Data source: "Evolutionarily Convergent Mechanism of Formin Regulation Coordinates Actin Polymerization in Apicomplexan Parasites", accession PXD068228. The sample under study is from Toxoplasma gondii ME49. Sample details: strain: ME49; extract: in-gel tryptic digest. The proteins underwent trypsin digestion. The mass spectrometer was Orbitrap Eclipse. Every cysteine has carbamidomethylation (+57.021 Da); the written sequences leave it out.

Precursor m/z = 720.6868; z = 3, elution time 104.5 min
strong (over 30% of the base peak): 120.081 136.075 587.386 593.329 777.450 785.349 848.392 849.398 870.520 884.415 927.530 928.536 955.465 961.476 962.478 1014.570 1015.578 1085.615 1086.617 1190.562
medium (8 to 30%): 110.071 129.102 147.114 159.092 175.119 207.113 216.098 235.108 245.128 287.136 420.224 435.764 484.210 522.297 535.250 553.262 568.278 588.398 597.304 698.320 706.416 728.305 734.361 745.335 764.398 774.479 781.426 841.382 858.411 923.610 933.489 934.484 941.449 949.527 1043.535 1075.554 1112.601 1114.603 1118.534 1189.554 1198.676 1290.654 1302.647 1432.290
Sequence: FNPTGNNLLAYAVSYDWSK - 99%
Modified residues: none
Formula: C100H142N24O30
Calculated monoisotopic mass: 2159.0324 Da
Precursor mass error: +2.9 ppm
Backbone bonds with an ion: 11 of 18
Source protein: mRNA export protein (TGME49_272350, A0A125YTD6)
Protein positions: 324-342
Taxon: Toxoplasma gondii
Order not fixed by the main ion series: F1-N7, W17-S18
Peak annotations: 147.114: y1 | 420.224: y3 | 535.250: y4 | 698.320: y5 | 785.349: y6 | 884.415: y7 | 955.465: y8 | 1118.534: y9 | 1189.554: y10 | 1302.647: y11 | 745.335: b7 | 858.411: b8 | 129.102: y1-H2O | 941.449: y17-NH3++ | 728.305: b7-NH3 | 841.382: b8-NH3 | 597.304: internal PTGNNL | 120.081: immonium F | 136.075: immonium Y | 159.092: immonium W | 1190.562: y10 isotope